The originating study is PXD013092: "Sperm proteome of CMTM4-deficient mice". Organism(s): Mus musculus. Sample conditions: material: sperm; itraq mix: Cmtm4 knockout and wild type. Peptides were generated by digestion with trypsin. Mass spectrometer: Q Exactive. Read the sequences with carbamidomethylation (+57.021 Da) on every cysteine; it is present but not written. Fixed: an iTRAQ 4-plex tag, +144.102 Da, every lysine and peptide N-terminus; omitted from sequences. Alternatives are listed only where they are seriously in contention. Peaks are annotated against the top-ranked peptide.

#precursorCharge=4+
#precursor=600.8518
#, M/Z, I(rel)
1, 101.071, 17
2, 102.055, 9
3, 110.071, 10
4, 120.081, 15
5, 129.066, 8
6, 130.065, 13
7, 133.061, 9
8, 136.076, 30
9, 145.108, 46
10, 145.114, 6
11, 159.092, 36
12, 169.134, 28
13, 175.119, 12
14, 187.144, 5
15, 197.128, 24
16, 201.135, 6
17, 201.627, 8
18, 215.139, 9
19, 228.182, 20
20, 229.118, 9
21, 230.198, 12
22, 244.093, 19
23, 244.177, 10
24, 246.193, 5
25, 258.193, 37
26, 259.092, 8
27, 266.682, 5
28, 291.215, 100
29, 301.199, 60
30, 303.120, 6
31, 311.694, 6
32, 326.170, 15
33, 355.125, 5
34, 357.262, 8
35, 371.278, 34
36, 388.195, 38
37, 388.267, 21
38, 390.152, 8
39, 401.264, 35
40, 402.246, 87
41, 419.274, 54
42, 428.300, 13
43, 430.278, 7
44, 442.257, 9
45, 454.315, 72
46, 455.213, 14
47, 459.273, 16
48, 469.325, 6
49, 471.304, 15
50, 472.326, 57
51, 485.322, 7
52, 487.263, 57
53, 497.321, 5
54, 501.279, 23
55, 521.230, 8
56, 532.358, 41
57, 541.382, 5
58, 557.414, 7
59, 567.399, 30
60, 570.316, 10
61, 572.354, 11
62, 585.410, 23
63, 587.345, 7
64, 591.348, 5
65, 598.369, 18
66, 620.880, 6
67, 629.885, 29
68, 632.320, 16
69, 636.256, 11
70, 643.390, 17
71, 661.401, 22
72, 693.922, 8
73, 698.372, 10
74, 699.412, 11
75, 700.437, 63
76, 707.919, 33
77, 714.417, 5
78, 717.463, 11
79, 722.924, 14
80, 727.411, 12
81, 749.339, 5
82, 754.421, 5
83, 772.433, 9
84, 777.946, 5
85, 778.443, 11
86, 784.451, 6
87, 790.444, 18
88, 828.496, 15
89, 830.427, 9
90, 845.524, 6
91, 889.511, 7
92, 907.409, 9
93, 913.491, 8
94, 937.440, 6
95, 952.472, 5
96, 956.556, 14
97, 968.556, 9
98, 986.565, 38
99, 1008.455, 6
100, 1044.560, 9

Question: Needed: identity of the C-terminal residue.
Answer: Lysine, written K.

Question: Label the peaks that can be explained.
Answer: y1 at 291.215, y2 at 419.274, y3 at 532.358, y3^2 at 266.682, y4 at 661.401, y5 at 790.444, y6 at 889.511, y7 at 986.565, y8^2 at 629.885, y9^2 at 722.924, b1 at 258.193, b2 at 371.278, b3 at 472.326, b4 at 585.410, b5 at 700.437, b6 at 828.496, b7 at 956.556, b9^2 at 707.919, y2-18 at 401.264, y2-17 at 402.246, y2-17^2 at 201.627, y4-18 at 643.390, y5-18 at 772.433, y7-18 at 968.556, y8-18^2 at 620.880, y9-17^2 at 714.417, y10-18^2 at 777.946, y10-17^2 at 778.443, b3-18 at 454.315, b4-18 at 567.399, b9-17^2 at 699.412, a1 at 230.198, a4 at 557.414, PV-28 internal at 169.134, IT-28 internal at 187.144, PV internal at 197.128, IT internal at 215.139, IN[+0.9840] internal at 229.118, N[+0.9840]Q internal at 244.093, EE internal at 259.092, PVE internal at 326.170, PVEE internal at 455.213, KPV internal at 469.325, QWK internal at 587.345, KPVE internal at 598.369, immonium Q at 101.071, immonium E at 102.055, immonium W at 159.092, whole tag at 145.108

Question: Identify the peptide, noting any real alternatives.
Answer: LITIN[+0.9840]QQWKPVEELQK
Estimated confidence: almost certain

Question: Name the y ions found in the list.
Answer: y1, y2, y3, y4, y5, y6, y7, y8 and y9.

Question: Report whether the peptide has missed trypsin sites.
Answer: No site was missed.

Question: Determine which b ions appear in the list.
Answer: b1, b2, b3, b4, b5, b6, b7 and b9.

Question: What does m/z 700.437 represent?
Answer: m/z 700.437 = b5; the first 5 residues (LITIN), charge 1+.